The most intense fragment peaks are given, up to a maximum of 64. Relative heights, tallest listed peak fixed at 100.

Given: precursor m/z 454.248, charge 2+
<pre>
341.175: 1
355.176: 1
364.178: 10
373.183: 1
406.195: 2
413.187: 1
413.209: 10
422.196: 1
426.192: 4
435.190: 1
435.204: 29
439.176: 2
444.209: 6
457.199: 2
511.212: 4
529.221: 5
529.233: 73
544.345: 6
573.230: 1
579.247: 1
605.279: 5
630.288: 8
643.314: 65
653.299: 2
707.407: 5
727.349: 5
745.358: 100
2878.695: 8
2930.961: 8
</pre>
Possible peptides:
* EAYGQVLK (0.90)
PTMs: none
Molecular formula: C41H66N10O13
Bonds covered: 2 of 7
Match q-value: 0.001
Protein: Transketolase, central and C-terminal (Sedoheptulose-7-phosphate:D-glyceraldehyde-3-phosphate glycolaldehydetransferase) (tkt', Q185J5)
Location: 7-14
Organism: Clostridioides difficile
Annotation: 544.345 = y5; 630.288 = b6-H2O; 707.407 = y6

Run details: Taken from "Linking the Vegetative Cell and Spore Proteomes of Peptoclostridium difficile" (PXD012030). The sample was prepared from Clostridioides difficile 630. Experimental condition: strain: 630; method: 15N metabolic labelling; ZIC-HILIC fractionation; nanoLC FT-ICR MS/MS. Digestion of the proteins employed trypsin.